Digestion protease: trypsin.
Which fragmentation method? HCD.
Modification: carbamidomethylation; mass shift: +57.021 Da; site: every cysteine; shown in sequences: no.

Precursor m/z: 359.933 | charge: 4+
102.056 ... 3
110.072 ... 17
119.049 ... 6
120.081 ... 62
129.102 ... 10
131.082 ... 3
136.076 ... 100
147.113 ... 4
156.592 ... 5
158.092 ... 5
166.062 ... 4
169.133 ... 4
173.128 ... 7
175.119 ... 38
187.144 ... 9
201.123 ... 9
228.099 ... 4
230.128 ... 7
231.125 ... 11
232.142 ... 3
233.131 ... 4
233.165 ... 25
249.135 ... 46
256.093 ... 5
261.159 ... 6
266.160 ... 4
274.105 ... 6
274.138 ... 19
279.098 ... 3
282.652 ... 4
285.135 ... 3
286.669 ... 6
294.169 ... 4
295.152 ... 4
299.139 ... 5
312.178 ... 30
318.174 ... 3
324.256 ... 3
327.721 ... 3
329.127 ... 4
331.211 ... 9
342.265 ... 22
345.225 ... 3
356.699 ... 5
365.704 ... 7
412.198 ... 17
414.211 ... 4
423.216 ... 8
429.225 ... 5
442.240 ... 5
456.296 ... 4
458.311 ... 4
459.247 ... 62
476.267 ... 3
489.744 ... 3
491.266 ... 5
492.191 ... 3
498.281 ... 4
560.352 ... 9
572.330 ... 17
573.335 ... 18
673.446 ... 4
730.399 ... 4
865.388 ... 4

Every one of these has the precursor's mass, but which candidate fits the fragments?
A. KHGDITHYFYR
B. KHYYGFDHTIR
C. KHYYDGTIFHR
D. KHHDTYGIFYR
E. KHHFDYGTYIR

C: KHYYDGTIFHR. The matched b and y ions number 2 for A, 4 for B, 13 for C, 2 for D and 2 for E.

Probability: 0.99
Fragment annotation: imm. H 110.072 | imm. F 120.081 | imm. Y 136.076 | y2++ 156.592 | y1-NH3 158.092 | y1 175.119 | y3++ 230.128 | IF-CO internal 233.165 | b2-NH3 249.135 | DGT-H2O internal 256.093 | IF internal 261.159 | b2 266.160 | DGT internal 274.105 | YD internal 279.098 | FH internal 285.135 | y4++ 286.669 | y2-H2O 294.169 | y2-NH3 295.152 | y2 312.178 | y6-H2O++ 356.699 | y6++ 365.704 | b3-NH3 412.198 | y7-H2O++ 414.211 | y7++ 423.216 | b3 429.225 | y3 459.247 | y4 572.330 | y6 730.399 | b7 865.388